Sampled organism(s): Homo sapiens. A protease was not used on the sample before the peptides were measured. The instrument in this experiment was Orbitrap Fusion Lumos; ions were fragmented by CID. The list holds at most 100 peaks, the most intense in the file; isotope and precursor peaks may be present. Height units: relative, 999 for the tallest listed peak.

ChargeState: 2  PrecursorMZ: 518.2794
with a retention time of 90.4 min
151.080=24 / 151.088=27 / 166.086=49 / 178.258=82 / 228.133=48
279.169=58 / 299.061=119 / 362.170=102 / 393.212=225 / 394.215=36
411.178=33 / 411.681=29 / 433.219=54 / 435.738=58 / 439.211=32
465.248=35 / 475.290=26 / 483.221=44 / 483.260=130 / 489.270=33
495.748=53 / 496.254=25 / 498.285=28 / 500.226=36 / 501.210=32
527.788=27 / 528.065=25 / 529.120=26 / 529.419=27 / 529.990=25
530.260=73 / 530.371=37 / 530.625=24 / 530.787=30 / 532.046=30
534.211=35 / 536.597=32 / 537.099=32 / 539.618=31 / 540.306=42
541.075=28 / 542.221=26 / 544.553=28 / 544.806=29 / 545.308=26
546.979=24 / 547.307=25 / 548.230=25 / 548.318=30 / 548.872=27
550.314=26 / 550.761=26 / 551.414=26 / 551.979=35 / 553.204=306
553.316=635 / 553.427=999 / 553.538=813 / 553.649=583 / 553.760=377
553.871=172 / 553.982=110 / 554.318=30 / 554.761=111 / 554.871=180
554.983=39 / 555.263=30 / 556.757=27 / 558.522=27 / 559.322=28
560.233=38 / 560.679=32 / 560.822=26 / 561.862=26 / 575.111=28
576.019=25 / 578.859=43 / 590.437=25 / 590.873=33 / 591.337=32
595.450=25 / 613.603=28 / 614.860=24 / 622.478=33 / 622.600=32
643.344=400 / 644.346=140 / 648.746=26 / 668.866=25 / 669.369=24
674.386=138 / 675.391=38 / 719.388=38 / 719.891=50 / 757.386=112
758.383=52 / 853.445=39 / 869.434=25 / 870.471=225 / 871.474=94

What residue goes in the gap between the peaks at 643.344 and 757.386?
The residue mass of asparagine (N) is 114.043, which matches the gap of 114.042.

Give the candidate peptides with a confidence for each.
VFDPALNLF, 99%

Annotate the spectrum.
y_1 (166.086); y_2 (279.169); y_3 (393.212); y_6 (674.386); b_3 (362.170); b_5 (530.260); b_6 (643.344); b_7 (757.386); b_8 (870.471); y_4-NH3 (489.270); b_8-NH3 (853.445); y_3 iso1 (394.215); b_6 iso1 (644.346); y_6 iso1 (675.391); b_7 iso1 (758.383); b_8 iso1 (871.474)

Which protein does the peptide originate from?
Ubiquitin-protein ligase E3B (UBE3B, Q7Z3V4), residues 742 to 750.

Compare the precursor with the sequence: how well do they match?
+0.5 ppm, based on a calculated m/z of 518.2791.

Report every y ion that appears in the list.
y1, y2, y3 and y6.